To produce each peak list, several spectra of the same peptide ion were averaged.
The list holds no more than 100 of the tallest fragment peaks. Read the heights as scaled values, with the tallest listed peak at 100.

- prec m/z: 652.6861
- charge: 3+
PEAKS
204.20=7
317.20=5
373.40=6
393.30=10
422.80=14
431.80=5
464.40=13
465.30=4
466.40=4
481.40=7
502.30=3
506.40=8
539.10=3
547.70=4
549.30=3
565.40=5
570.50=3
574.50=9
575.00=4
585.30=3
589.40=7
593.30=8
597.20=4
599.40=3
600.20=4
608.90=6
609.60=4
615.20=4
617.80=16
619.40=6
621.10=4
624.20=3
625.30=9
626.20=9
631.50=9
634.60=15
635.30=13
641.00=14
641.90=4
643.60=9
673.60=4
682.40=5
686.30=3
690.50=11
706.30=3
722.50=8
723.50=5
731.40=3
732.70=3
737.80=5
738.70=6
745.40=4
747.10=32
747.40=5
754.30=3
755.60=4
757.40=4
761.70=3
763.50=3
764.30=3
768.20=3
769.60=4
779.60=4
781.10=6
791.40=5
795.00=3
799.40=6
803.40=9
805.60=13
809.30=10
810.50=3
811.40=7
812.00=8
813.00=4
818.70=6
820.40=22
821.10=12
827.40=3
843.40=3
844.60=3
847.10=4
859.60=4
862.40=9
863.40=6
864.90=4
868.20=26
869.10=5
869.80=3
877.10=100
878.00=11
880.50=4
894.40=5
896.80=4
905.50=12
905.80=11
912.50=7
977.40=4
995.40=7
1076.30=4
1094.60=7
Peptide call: HLGIQLTVVDASEEFIGK
ID confidence: confident
Next best: none in contention
Mods: none | Chemical formula: C88H142N22O28 | Intensity explained: 38% | Organism: Schizosaccharomyces pombe | Order not fixed by the main ion series: H1-Q5, L6-T7
Assigned peaks: b16(2+) (877.10) | b14(2+) (747.10) | b15(2+) (820.40) | b12(2+) (617.80) | y4 (464.40) | b17(2+) (905.50) | y7 (809.30) | b8 (862.40) | b11(2+) (574.50) | y6 (722.50) | y5 (593.30) | y10 (1094.60) | y9 (995.40) | y2 (204.20) | y6 iso1 (723.50) | y3 (317.20) | y4 iso1 (465.30) | y8 (880.50) | b7 (763.50) | b5 (549.30)

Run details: The sample originates from Schizosaccharomyces pombe. Acquired with CID fragmentation. Low-resolution MS/MS; allow 0.5 m/z on fragment masses.